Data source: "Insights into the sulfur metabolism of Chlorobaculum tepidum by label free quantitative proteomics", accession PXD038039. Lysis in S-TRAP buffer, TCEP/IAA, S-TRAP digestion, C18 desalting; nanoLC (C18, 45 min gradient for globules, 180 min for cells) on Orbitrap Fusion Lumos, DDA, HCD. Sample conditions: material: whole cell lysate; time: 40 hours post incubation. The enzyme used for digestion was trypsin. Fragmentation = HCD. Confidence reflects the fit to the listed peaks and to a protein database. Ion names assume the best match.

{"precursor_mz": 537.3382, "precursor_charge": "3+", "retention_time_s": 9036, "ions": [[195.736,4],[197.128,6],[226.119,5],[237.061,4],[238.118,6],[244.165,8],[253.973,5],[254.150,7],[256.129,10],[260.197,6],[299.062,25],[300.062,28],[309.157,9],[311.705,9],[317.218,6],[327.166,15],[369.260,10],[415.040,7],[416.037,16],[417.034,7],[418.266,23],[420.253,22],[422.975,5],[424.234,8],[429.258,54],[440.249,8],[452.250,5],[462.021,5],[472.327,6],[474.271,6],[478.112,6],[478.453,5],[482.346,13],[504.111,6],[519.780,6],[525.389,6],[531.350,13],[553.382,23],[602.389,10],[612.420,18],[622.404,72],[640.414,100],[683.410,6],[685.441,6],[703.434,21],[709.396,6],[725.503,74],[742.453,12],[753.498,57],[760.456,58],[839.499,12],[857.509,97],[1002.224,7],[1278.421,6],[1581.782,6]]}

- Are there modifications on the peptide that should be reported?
  No.

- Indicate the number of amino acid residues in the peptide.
  It has 16 residues.

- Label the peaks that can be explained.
  640.414  b(6)
857.509  y(9)
725.503  a(7)
622.404  b(6)-H2O
760.456  y(8)
753.498  b(7)
429.258  y(9)^2
418.266  y(4)
553.382  b(5)
420.253  y(9)-H2O^2
703.434  y(7)
612.420  a(6)
327.166  PGTA internal
482.346  b(4)
531.350  y(5)
839.499  y(9)-H2O
256.129  PGT internal
602.389  y(6)
369.260  b(3)
311.705  b(6)-H2O^2
440.249  PGTAI internal
260.197  y(2)
525.389  a(5)
317.218  y(3)
238.118  PGT-H2O internal

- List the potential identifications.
  RVLLASLPGTAITGIK (prob. 0.99)

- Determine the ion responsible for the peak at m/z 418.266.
  The ion observed at m/z 418.266 is y(4). It represents the last 4 residues (TGIK), charge 1+.

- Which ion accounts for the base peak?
  m/z 640.414: b(6), the first 6 residues (RVLLAS), charge 1+.

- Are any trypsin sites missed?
  Yes, 1: after R1.

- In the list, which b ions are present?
  b3, b4, b5, b6 and b7.